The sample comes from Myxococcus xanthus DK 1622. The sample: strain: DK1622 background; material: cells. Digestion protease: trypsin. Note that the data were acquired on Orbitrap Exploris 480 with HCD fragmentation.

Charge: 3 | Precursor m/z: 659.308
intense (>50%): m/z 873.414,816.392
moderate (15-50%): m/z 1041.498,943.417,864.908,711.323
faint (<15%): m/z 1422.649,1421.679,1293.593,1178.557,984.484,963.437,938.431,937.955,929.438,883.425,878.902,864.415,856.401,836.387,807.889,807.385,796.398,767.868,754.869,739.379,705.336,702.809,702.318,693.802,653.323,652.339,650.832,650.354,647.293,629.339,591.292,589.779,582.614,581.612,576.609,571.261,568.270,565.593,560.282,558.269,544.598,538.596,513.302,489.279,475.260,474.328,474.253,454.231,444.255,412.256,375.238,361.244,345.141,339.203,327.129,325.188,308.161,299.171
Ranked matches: {"TENPIQDHGTSGSYNSLR": 0.99}
Share of listed intensity explained: 74% | Bonds covered: 14 of 17 | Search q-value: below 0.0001 | Organism: Myxococcus xanthus | Precursor neutral mass: 1974.902 Da
Ion assignments:
* 325.188 = internal NPI
* 327.129 = b(3)-H2O
* 339.203 = internal PIQ
* 345.141 = b(3)
* 375.238 = y(3)
* 454.231 = internal ENPI
* 489.279 = y(4)
* 544.598 = y(15)³⁺
* 582.614 = y(16)³⁺
* 589.779 = y(11)²⁺
* 591.292 = internal PIQDH
* 647.293 = y(12)²⁺
* 652.339 = y(5)
* 702.318 = y(13)-H2O²⁺
* 702.809 = y(13)-NH3²⁺
* 711.323 = y(13)²⁺
* 739.379 = y(6)
* 767.868 = y(14)²⁺
* 796.398 = y(7)
* 807.385 = y(15)-H2O²⁺
* 807.889 = y(15)-NH3²⁺
* 816.392 = y(15)²⁺
* 864.415 = y(16)-H2O²⁺
* 864.908 = y(16)-NH3²⁺
* 873.414 = y(16)²⁺
* 883.425 = y(8)
* 929.438 = y(17)-NH3²⁺
* 984.484 = y(9)
* 1041.498 = y(10)
* 1178.557 = y(11)
* 1293.593 = y(12)